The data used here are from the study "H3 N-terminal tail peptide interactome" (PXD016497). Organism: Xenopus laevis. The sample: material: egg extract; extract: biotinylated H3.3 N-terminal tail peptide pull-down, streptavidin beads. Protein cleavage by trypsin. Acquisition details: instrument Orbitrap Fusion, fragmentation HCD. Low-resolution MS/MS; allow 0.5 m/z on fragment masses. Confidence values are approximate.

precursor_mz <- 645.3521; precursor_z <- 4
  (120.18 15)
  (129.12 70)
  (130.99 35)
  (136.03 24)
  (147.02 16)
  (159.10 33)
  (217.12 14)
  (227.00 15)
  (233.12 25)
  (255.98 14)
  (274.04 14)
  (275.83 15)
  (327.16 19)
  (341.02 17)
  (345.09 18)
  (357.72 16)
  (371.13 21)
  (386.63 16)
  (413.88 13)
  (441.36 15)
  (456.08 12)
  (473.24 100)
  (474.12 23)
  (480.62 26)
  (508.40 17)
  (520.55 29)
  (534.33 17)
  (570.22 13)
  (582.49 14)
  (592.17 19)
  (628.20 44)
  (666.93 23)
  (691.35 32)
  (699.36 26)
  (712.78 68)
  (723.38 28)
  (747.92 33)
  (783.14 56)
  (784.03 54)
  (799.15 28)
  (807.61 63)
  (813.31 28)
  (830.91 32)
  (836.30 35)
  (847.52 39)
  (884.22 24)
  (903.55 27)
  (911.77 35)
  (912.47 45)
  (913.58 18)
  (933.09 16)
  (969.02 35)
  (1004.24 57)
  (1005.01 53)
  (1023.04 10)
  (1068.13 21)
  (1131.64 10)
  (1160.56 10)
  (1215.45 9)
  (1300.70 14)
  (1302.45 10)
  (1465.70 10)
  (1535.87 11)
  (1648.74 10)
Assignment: ASADVKALGAEALERLFLSYPQTK (prob. 0.99)
Formula: C116H188N30O36
Precursor error: -0.4 ppm
Matched intensity: 51%
Cleavages seen: 14 of 23
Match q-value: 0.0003
Measured neutral mass: 2577.379 Da
What each peak is:
  (120.18 15) immonium F
  (129.12 70) y1-18
  (130.99 35) a2
  (136.03 24) immonium Y
  (147.02 16) y1
  (159.10 33) b2
  (217.12 14) none
  (227.00 15) none
  (233.12 25) none
  (255.98 14) none
  (274.04 14) none
  (275.83 15) none
  (327.16 19) b4-18
  (341.02 17) none
  (345.09 18) b4
  (357.72 16) none
  (371.13 21) none
  (386.63 16) none
  (413.88 13) none
  (441.36 15) none
  (456.08 12) none
  (473.24 100) y4
  (474.12 23) y4 isotope
  (480.62 26) none
  (508.40 17) none
  (520.55 29) none
  (534.33 17) none
  (570.22 13) none
  (582.49 14) none
  (592.17 19) none
  (628.20 44) none
  (666.93 23) none
  (691.35 32) y11^2
  (699.36 26) none
  (712.78 68) y19^3
  (723.38 28) y6
  (747.92 33) y12^2
  (783.14 56) y13^2
  (784.03 54) none
  (799.15 28) none
  (807.61 63) y22^3
  (813.31 28) b9
  (830.91 32) none
  (836.30 35) y7
  (847.52 39) none
  (884.22 24) none
  (903.55 27) none
  (911.77 35) none
  (912.47 45) y16^2
  (913.58 18) none
  (933.09 16) none
  (969.02 35) y17^2
  (1004.24 57) y18^2
  (1005.01 53) none
  (1023.04 10) none
  (1068.13 21) y19^2
  (1131.64 10) none
  (1160.56 10) none
  (1215.45 9) none
  (1300.70 14) none
  (1302.45 10) none
  (1465.70 10) b15-17
  (1535.87 11) none
  (1648.74 10) none